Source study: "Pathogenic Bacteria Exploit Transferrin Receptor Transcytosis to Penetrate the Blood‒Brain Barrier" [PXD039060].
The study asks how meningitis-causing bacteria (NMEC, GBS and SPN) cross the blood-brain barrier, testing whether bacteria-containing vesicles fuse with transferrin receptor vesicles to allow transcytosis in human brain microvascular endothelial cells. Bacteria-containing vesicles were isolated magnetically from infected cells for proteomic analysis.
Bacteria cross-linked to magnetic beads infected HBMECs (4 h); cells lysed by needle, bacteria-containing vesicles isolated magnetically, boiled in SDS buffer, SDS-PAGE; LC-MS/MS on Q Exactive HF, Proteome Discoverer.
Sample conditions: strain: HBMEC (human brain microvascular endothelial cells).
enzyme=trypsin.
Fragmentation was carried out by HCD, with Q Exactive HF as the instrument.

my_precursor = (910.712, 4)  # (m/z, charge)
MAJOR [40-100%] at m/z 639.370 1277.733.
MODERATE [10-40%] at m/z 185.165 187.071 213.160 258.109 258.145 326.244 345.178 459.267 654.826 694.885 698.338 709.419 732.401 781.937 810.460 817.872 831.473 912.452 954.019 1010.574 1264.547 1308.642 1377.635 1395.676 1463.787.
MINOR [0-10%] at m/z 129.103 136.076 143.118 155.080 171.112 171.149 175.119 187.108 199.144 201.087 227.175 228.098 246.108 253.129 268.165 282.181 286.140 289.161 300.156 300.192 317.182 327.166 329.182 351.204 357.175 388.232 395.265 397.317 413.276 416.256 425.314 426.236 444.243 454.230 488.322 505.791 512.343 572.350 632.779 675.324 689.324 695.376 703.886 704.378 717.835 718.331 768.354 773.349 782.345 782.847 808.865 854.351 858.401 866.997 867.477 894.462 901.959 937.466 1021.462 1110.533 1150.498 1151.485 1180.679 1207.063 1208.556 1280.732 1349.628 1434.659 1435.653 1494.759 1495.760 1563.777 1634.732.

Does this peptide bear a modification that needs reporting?
No modifications to list.

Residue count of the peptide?
It has 35 residues.

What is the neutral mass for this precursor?
First m/z − 1.00728, then × 4: 3638.819 Da.

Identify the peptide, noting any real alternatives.
LTVEDHYYEGGIGEAVSSAVVGEPGITVTHLAVNR
Probability correct: 98%
Other contenders: none

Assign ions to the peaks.
175.119 [y1], 289.161 [y2], 388.232 [y3], 459.267 [y4], 572.350 [y5], 709.419 [y6], 810.460 [y7], 1010.574 [y9], 505.791 [y9^2], 1180.679 [y11], 1277.733 [y12], 639.370 [y12^2], 703.886 [y13^2], 1463.787 [y14], 732.401 [y14^2], 781.937 [y15^2], 831.473 [y16^2], 866.997 [y17^2], 954.019 [y19^2], 858.401 [b7], 1021.462 [b8], 1150.498 [b9], 1264.547 [b11], 632.779 [b11^2], 1377.635 [b12], 689.324 [b12^2], 1434.659 [b13], 717.835 [b13^2], 782.345 [b14^2], 1634.732 [b15], 817.872 [b15^2], 694.885 [y13-H2O^2], 695.376 [y13-NH3^2], 773.349 [b14-H2O^2], 808.865 [b15-H2O^2], 143.118 [int(GI-CO)], 155.080 [int(PG)], 171.112 [int(GI)], 171.149 [int(VV-CO)], 187.071 [int(EG)], 187.108 [int(VS)], 199.144 [int(VV)], 201.087 [int(EA)], 228.098 [int(SSA-H2O)], 246.108 [int(SSA)], 258.109 [int(GEA)], 258.145 [int(AVS)], 268.165 [int(PGI)], 286.140 [int(VGE)], 300.156 [int(IGE)], 345.178 [int(AVSS)], 357.175 [int(EGGI)], 136.076 [imm(Y)], 718.331 [b13^2 13C], 782.847 [b14^2 13C], 1435.653 [b13 13C]

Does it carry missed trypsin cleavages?
None.